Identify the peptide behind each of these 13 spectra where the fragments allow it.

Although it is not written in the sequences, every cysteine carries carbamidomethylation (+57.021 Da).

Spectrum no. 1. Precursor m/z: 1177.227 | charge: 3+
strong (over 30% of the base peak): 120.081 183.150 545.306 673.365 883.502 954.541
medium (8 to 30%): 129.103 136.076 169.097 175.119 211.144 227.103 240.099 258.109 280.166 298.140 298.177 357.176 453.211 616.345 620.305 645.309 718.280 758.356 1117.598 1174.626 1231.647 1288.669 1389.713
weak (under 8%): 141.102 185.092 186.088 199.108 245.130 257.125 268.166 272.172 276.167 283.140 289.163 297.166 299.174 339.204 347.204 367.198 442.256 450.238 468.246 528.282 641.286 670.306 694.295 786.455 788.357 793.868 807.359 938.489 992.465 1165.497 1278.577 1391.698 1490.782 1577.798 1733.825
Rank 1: STSVNS(+79.97)TFSFAANLFPLSSTTGGGYAPLGAPTATR isolated at M+1
Chance of being right: 20%
Other contenders: STSVNSTFS(+79.97)FAANLFPLSSTTGGGYAPLGAPTATR isolated at M+1 [15%]; STS(+79.97)VNSTFSFAANLFPLSSTTGGGYAPLGAPTATR isolated at M+1 [15%]; STSVNST(+79.97)FSFAANLFPLSSTTGGGYAPLGAPTATR isolated at M+1 [10%]
Fragment matches for the first candidate: 883.50 y9, 545.31 y5, 954.54 y10, 120.08 imm F, 673.37 y7, 183.15 internal-PL-CO, 1288.67 y14, 211.14 internal-PL, 175.12 y1, 298.18 internal-PLS, 1231.65 y13, 1174.63 y12, 1389.71 y15, 1117.60 y11, 258.11 b3-H2O, 280.17 internal-PLS-H2O, 616.35 y6, 169.10 internal-AP, 136.08 imm Y, 357.18 b4-H2O, 268.17 internal-PLG, 528.28 y5-NH3, 257.13 internal-AAN, 276.17 y2, 786.46 y8, 299.17 internal-ANL, 186.09 internal-AN, 442.26 y9++, 141.10 internal-AP-CO, 339.20 internal-APLG, 347.20 y3, 245.13 internal-FP, 1577.80 y17, 1490.78 y16, 199.11 internal-PT

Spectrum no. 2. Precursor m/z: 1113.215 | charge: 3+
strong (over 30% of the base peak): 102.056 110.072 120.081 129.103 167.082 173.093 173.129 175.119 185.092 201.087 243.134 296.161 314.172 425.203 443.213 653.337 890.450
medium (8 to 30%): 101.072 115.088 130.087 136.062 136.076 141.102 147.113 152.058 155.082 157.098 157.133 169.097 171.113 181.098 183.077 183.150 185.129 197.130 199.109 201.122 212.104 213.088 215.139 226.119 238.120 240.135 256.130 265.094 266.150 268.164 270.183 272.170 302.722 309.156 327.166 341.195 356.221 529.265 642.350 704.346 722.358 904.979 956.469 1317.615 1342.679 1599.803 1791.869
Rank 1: EALEIADASALLLHPNQFSITNPAS(+79.97)PGGTHGK isolated at M+1
Chance of being right: 90%
Order taken from the database: E1-A2, I5-S25, P26-T29, H30-G31
Fragment matches: 201.09 b2, 243.13 internal-LE, 120.08 imm F, 129.10 y1-H2O, 653.34 y7, 314.17 b3, 110.07 imm H, 296.16 b3-H2O, 443.21 b4, 425.20 b4-H2O, 173.13 internal-SI-CO, 102.06 a1, 173.09 a2, 890.45 y10-H3PO4, 169.10 internal-PA, 201.12 internal-SI, 215.14 internal-IT, 183.08 b2-H2O, 101.07 imm Q, 185.13 internal-AL, 141.10 internal-PA-CO, 155.08 internal-PG, 157.13 internal-AL-CO, 722.36 y8-H3PO4, 212.10 internal-PN, 197.13 internal-IT-H2O, 341.20 y3, 130.09 y1-NH3, 1791.87 y18-H3PO4, 147.11 y1, 356.22 internal-LEI

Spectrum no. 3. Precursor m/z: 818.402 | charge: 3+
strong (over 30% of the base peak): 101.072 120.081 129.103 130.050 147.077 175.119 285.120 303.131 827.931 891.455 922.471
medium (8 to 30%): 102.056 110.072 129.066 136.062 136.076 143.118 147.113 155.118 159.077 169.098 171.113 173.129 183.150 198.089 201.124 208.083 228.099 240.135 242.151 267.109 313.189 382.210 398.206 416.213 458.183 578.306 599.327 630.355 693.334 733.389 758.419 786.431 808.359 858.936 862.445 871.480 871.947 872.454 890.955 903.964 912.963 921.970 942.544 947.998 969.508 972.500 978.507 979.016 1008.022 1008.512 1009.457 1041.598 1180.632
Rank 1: SSQILTS(+79.97)PSAAMPSARPLSWQR isolated at M+2
Chance of being right: 90%
Order taken from the database: S1-Q3, L5-T6, P8-M12, P13-A15, P17-Q21
Fragment matches: 101.07 imm Q, 147.08 a2, 175.12 y1, 827.93 y15++, 285.12 b3-H2O, 303.13 b3, 942.54 y7, 912.96 y17-H3PO4++, 599.33 y10++, 416.21 b4, 862.45 y16-H3PO4++, 1180.63 y10-NH3, 786.43 y6, 398.21 b4-H2O, 630.36 b6, 969.51 y18-H3PO4++

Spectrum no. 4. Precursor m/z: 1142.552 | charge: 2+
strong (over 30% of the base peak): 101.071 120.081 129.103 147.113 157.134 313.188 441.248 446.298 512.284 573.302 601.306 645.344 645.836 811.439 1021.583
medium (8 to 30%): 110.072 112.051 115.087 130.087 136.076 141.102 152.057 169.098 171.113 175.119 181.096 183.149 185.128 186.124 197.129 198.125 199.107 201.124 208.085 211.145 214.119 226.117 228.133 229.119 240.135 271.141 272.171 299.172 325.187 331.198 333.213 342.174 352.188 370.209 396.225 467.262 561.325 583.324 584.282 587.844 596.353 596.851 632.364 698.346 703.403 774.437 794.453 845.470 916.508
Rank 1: TPAFAATATS(+79.97)AAGAVAAAAADLSVK
Chance of being right: 35%
Other contenders: T(+79.97)PAFAATATSAAGAVAAAAADLSVK [25%]; TPAFAATAT(+79.97)SAAGAVAAAAADLSVK [20%]; TPAFAAT(+79.97)ATSAAGAVAAAAADLSVK [5%]
Fragment matches for the first candidate: 129.10 y1-H2O, 120.08 imm F, 446.30 y4, 147.11 y1, 313.19 internal-AVAA, 703.40 y7, 632.36 y6, 561.33 y5, 181.10 b2-H2O, 774.44 y8, 199.11 b2, 228.13 internal-GAV, 130.09 y1-NH3, 299.17 internal-AGAV, 333.21 y3, 916.51 y10, 271.14 internal-AAGA, 171.11 a2, 845.47 y9, 214.12 internal-AAA

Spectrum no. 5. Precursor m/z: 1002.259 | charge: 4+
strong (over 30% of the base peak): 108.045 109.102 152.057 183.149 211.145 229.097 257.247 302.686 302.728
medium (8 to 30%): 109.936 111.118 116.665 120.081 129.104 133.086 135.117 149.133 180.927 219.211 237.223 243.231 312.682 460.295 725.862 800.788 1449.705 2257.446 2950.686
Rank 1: LPLPIEEEVHTPGS(+79.97)PIIAPTDIGVPLEDADTFTALTR isolated at M+1
Chance of being right: 30%
Other contenders: LPLPIEEEVHT(+79.97)PGSPIIAPTDIGVPLEDADTFTALTR isolated at M+1 [20%]
Fragment matches for the first candidate: 183.15 a2, 211.15 b2, 1449.71 y13, 120.08 imm F, 460.30 y4

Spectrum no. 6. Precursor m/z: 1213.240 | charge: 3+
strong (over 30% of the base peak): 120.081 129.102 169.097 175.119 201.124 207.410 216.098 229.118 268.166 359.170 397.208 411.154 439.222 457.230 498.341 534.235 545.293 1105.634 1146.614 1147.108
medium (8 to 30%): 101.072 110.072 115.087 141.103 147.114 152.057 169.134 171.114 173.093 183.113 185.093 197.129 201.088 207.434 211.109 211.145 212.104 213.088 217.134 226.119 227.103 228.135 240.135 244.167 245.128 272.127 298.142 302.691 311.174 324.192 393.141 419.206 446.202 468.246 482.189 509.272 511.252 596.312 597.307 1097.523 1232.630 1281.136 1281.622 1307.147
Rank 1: EVLDICDTEGNPSN(+0.98)GGGSFIVRDPLSPS(+79.97)GSPLIR isolated at M+1
Chance of being right: 25%
Other contenders: EVLDICDTEGNPSNGGGSFIVRDPLS(+79.97)PSGSPLIR isolated at M+2 [15%]; EVLDICDTEGN(+0.98)PSNGGGSFIVRDPLSPS(+79.97)GSPLIR isolated at M+1 [10%]; EVLDICDTEGNPSNGGGSFIVRDPLSPSGS(+79.97)PLIR isolated at M+2 [5%]
Fragment matches for the first candidate: 229.12 b2, 201.12 a2, 175.12 y1, 498.34 y4, 1147.11 y23-H3PO4++, 120.08 imm F, 457.23 b4, 439.22 b4-H2O, 1105.63 y11-H3PO4, 324.19 b3-H2O, 1232.63 y25-H3PO4++, 211.11 b2-H2O, 1281.62 y25++

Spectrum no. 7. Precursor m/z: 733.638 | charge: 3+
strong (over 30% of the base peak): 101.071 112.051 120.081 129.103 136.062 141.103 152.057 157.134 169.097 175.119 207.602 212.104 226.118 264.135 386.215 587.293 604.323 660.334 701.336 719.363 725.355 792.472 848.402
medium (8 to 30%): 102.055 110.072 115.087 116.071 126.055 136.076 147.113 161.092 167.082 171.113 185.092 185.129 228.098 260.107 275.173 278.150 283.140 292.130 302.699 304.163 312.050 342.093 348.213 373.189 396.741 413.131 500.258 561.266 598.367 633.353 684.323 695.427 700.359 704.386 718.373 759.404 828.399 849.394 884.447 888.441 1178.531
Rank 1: S(+79.97)T(+79.97)PPPPDSATAQEVVQEER isolated at M+1
Chance of being right: 40%
Other contenders: ST(+79.97)PPPPDSAT(+79.97)AQEVVQEER isolated at M+1 [15%]; STPPPPDS(+79.97)AT(+79.97)AQEVVQEER isolated at M+1 [10%]; S(+79.97)TPPPPDSAT(+79.97)AQEVVQEER isolated at M+1 [5%]
Fragment matches for the first candidate: 175.12 y1, 101.07 imm Q, 660.33 y5, 759.40 y6, 561.27 y4, 304.16 y2, 888.44 y7, 102.06 imm E, 828.40 y15++

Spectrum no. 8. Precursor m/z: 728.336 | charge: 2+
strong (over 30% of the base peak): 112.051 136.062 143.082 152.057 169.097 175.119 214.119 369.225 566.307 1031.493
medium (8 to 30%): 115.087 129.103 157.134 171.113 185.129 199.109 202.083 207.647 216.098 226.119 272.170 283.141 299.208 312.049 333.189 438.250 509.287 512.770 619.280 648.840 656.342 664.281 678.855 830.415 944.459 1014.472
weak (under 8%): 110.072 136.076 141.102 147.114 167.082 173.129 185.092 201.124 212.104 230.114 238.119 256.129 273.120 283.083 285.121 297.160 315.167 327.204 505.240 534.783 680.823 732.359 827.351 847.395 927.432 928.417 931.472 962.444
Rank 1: AAALSNTYGAS(+79.97)PPR
Chance of being right: 99%
Order taken from the database: S5-T7, G9-S11
Fragment matches: 214.12 b3, 369.23 y3, 143.08 b2, 1031.49 y10-H3PO4, 566.31 y6-H3PO4, 175.12 y1, 115.09 a2, 157.13 internal-AL-CO, 944.46 y9-H3PO4, 830.42 y8-H3PO4, 272.17 y2, 299.21 a4, 664.28 y6, 509.29 y5-H3PO4, 438.25 y4-H3PO4, 216.10 internal-NT, 202.08 internal-SN, 185.13 internal-AL, 827.35 y7, 201.12 internal-LS, 327.20 b4, 315.17 internal-LSN, 173.13 internal-LS-CO, 136.08 imm Y

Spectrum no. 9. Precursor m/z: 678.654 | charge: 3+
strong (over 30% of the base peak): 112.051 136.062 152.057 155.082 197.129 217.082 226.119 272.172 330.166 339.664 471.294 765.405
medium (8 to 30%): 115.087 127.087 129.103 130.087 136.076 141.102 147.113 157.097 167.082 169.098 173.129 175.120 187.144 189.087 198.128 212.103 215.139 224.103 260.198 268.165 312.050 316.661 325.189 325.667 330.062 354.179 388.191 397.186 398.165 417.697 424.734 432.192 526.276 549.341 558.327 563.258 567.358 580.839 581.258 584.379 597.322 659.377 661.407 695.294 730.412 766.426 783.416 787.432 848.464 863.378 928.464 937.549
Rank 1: LTAPGAGNGGGGAS(+79.97)PGATSPNLK isolated at M+2
Chance of being right: 55%
Other contenders: LTAPGAGN(+0.98)GGGGAS(+79.97)PGATSPNLK isolated at M+1 [35%]
Fragment matches for the first candidate: 197.13 b2-H2O, 471.29 y4, 226.12 internal-APG, 268.17 b3-H2O, 129.10 y1-H2O, 147.11 y1, 787.43 y8, 659.38 y6, 325.19 internal-PNL, 260.20 y2, 130.09 y1-NH3, 187.14 a2, 215.14 b2, 558.33 y5, 730.41 y7, 397.19 internal-PGAGN

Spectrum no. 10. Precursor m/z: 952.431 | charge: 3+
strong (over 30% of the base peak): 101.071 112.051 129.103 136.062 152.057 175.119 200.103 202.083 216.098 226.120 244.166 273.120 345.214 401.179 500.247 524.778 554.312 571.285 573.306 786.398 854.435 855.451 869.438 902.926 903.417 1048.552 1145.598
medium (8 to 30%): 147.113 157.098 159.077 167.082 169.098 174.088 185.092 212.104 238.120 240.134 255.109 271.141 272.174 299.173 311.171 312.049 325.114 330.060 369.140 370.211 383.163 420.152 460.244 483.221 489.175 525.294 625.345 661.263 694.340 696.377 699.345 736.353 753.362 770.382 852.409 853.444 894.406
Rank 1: NSAQVAQAVSNASAAQTNSST(+79.97)PTQDTPK isolated at M+1
Chance of being right: 40%
Other contenders: NSAQVAQAVSNASAAQTNSS(+79.97)TPTQDTPK isolated at M+1 [20%]; NSAQVAQAVSNASAAQTNS(+79.97)STPTQDTPK isolated at M+1 [15%]; NSAQVAQAVSNASAAQT(+79.97)NSSTPTQDTPK isolated at M+1 [10%]
Fragment matches for the first candidate: 202.08 b2, 786.40 y7, 244.17 y2, 129.10 y1-H2O, 273.12 b3, 101.07 imm Q, 401.18 b4, 345.21 y3, 571.29 b6, 500.25 b5, 299.17 internal-AQV, 255.11 b3-H2O, 271.14 internal-AQA, 174.09 a2, 483.22 b5-NH3, 147.11 y1, 370.21 internal-AQVA, 770.38 b8, 699.35 b7, 460.24 y4

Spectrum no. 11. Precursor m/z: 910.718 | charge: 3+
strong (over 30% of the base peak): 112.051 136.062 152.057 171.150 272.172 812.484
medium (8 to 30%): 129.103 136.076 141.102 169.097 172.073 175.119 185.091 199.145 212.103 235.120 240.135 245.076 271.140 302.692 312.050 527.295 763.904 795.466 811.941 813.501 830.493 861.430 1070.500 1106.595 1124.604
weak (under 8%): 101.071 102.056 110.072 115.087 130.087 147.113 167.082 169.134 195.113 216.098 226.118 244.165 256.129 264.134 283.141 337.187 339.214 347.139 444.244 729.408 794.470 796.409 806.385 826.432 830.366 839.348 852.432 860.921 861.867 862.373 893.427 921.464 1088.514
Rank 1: VVEDDEDETMEDVPAS(+79.97)SAPVKEEK isolated at M+2
Chance of being right: 35%
Other contenders: VVEDDEDETMEDVPASS(+79.97)APVKEEK isolated at M+2 [20%]
Fragment matches for the first candidate: 171.15 a2, 129.10 y1-H2O, 199.15 b2, 1124.60 y11-H3PO4, 102.06 imm E, 147.11 y1, 444.24 y8++, 729.41 y6, 130.09 y1-NH3

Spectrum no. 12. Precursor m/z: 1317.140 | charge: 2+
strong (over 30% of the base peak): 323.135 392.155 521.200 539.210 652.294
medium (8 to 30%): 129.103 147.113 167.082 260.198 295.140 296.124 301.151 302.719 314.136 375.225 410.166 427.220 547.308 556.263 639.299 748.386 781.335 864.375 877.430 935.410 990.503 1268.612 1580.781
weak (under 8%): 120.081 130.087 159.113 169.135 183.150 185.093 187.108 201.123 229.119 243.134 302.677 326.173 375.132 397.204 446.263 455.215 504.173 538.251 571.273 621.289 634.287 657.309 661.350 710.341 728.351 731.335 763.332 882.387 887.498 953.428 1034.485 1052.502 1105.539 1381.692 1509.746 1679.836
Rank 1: KGAWAFSNKDQGYAVSDCVSEALK isolated at M+2
Chance of being right: 45%
Fragment matches: 748.39 b7, 260.20 y2, 147.11 y1, 129.10 y1-H2O, 990.50 b9, 547.31 y5, 1105.54 b10, 661.35 b6, 120.08 imm F, 130.09 y1-NH3, 1034.49 b19-NH3++

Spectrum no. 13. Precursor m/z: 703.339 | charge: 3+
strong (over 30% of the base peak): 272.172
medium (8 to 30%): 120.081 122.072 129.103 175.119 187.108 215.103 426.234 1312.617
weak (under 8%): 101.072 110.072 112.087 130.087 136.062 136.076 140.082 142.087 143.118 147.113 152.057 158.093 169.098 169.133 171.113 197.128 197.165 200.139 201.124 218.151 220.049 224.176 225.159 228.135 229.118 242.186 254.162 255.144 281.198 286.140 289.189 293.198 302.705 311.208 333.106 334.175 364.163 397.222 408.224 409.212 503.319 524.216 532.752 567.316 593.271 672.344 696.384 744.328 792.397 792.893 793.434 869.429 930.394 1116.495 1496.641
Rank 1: KLS(+79.97)DPVSVADSVGNDRDPR isolated at M+1
Chance of being right: 85%
Order taken from the database: K1-L2, S3-D4, P5-D17
Fragment matches: 272.17 y2, 175.12 y1, 426.23 b4-H3PO4, 242.19 b2, 254.16 y2-H2O, 255.14 y2-NH3, 869.43 b17-H3PO4++, 286.14 internal-VAD, 225.16 b2-NH3, 524.22 b4, 112.09 imm R-NH3, 311.21 b3-H3PO4, 792.89 y15++ 13C, 158.09 y1-NH3, 792.40 y15++, 224.18 b2-H2O

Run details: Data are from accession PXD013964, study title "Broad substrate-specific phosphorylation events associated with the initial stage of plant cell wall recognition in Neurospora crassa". The biological material was derived from Neurospora crassa. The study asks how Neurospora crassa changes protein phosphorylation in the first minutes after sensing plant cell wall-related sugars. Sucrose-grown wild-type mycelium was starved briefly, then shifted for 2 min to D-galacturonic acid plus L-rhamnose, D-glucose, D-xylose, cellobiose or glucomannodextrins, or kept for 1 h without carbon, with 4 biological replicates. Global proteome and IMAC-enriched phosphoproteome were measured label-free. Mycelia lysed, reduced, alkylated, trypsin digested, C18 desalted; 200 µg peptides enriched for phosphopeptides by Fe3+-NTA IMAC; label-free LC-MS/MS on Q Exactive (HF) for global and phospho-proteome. The enzyme used for digestion was trypsin.